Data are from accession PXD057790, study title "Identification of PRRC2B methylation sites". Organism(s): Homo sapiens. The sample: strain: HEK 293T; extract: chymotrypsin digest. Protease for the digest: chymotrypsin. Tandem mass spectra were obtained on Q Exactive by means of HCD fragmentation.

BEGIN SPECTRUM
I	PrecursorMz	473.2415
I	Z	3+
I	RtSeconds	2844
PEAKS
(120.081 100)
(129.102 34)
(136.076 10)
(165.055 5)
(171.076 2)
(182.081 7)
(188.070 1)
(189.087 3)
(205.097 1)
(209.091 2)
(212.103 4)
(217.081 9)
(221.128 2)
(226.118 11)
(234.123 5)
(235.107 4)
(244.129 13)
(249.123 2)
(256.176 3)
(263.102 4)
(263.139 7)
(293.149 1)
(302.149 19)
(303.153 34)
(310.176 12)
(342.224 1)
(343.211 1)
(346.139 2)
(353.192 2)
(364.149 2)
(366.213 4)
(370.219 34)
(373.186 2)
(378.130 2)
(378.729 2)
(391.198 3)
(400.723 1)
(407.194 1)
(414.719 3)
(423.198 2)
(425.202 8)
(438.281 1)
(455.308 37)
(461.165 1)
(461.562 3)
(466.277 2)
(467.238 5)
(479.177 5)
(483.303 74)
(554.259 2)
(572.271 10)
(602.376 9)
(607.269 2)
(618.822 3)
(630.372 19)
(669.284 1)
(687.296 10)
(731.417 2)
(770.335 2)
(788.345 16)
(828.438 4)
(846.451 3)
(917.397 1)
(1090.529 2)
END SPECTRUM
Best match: RVNLFTDFDKY
Confidence in the match: 99%
Also possible: none found
Mods: none | Formula: C66H96N16O19 | Theoretical neutral mass: 1416.7038 Da | Precursor mass error: -0.8 ppm | Bonds covered: 9 of 10 | Organism: Homo sapiens | Observed mass: 1416.703 Da
Peak identities:
120.081,b2-NH3++
136.076,immonium Y
182.081,y1
189.087,TD-CO internal
217.081,TD internal
221.128,FT-CO internal
235.107,DF-CO internal
244.129,DK internal
249.123,FT internal
256.176,b2
263.102,DF internal
293.149,y2-NH3
310.176,y2
342.224,a3
346.139,FTD-H2O internal
353.192,b3-NH3
364.149,FTD internal
366.213,b6++
370.219,b3
378.130,DFD internal
391.198,FDK internal
407.194,y3-H2O
414.719,b7-H2O++
425.202,y3
455.308,a4
466.277,b4-NH3
467.238,precursor-H2O+++
479.177,TDFD internal
483.303,b4
554.259,y4-H2O
572.271,y4
602.376,a5
618.822,b10++
630.372,b5
669.284,y5-H2O
687.296,y5
731.417,b6
770.335,y6-H2O
788.345,y6
828.438,b7-H2O
846.451,b7
917.397,y7-H2O
1090.529,b9-H2O